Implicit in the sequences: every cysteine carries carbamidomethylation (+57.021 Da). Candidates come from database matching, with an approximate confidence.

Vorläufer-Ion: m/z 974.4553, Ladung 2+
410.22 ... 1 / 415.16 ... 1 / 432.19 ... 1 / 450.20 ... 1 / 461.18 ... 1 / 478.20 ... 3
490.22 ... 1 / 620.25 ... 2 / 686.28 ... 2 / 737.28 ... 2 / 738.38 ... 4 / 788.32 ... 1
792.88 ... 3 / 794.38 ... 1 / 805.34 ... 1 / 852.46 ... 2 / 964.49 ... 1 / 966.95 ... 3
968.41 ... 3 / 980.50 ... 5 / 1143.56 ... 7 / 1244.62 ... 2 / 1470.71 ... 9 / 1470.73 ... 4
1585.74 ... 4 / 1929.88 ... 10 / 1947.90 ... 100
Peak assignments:
y5 738.38
y7 980.50
y8 1143.56
y9 1244.62
y11 1470.71
y12^2+ 792.88
b4 478.20
b7 805.34
b8 968.41
b6-H2O 686.28
a4 450.20
precursor 1947.90
internal PETYE 620.25
What it could be: {"ESFNPETYELDK(hib)SFR": "35%"}

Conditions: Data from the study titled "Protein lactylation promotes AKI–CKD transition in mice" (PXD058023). Sample from Mus musculus. The enzyme used for digestion was trypsin. Note that the instrument was timsTOF Pro. Note that fragments of known charge are reported as if singly charged.